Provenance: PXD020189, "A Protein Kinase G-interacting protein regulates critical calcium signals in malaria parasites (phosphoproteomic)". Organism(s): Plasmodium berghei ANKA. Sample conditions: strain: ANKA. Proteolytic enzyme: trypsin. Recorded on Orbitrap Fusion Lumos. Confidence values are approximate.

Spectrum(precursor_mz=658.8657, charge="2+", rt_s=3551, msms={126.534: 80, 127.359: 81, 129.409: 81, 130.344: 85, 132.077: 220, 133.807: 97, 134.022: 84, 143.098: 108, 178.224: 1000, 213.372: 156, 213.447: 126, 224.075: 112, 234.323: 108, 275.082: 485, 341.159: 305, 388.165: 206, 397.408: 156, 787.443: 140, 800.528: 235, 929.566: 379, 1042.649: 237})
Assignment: NC[+57.0215]LEIQTVVLK, 0.90
PTMs: carbamidomethylation on C2 | Calculated monoisotopic mass: 1315.7170 Da | Intensity explained: 34% | Bonds covered: 3 of 10 | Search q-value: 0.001 | Protein match: Dynein heavy chain, putative (PBANKA_0925400, A0A509AM69) | Protein positions: 3361-3371 | Taxon: Plasmodium berghei | Neutral mass: 1315.717 Da
Peak assignments: b2 at 275.082; b3 at 388.165; y7 at 800.528; y8 at 929.566; y9 at 1042.649